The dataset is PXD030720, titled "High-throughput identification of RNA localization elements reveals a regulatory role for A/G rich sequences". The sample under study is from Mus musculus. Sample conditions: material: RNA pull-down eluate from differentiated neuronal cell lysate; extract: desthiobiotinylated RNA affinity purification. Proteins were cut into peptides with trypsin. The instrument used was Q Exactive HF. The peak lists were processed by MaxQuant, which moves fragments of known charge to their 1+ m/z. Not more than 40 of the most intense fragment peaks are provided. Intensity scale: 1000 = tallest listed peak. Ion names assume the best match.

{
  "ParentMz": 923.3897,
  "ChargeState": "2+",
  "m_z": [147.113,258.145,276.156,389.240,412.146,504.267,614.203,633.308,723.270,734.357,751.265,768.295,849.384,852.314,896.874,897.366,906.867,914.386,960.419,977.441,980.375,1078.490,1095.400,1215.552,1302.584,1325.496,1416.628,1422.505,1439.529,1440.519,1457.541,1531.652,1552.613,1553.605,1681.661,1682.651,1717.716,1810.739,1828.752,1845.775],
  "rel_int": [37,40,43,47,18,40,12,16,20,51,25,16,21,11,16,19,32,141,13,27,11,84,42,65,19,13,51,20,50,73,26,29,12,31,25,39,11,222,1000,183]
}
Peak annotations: 147.113 (y1 +K), 276.156 (y2 +E), 389.240 (y3 +L), 504.267 (y4 +D), 633.308 (y5 +E), 734.357 (y6 +T), 849.384 (y7 +D), 977.441 (y8 +Q), 1078.490 (y9 +T), 1215.552 (y10 +H), 1302.584 (y11 +S), 1416.628 (y12 +N), 1531.652 (y13 +D), 1717.716 (y15 +GE), 768.295 (b7), 1457.541 (b13), 258.145 (y2-H2O), 960.419 (y8-NH3), 412.146 (b4-H2O), 614.203 (b6-NH3), 751.265 (b7-NH3), 852.314 (b8-NH3), 980.375 (b9-NH3), 1095.400 (b10-NH3), 1325.496 (b12-NH3), 1439.529 (b13-H2O), 1440.519 (b13-NH3), 1552.613 (b14-H2O), 1553.605 (b14-NH3), 1681.661 (b15-H2O), 1682.651 (b15-NH3), 914.386 (precursor-H2O++), 1845.775 (precursor)
Assignment: QGEDNSHTQDTEDLEK, probability 0.99
Modifications: none
Molecular formula: C72H112N22O35
Theoretical neutral mass: 1844.7660 Da
Mass error: -0.6 ppm
Explained intensity: 50%
Precursor neutral mass: 1844.765 Da
Order taken from the database: G2-E3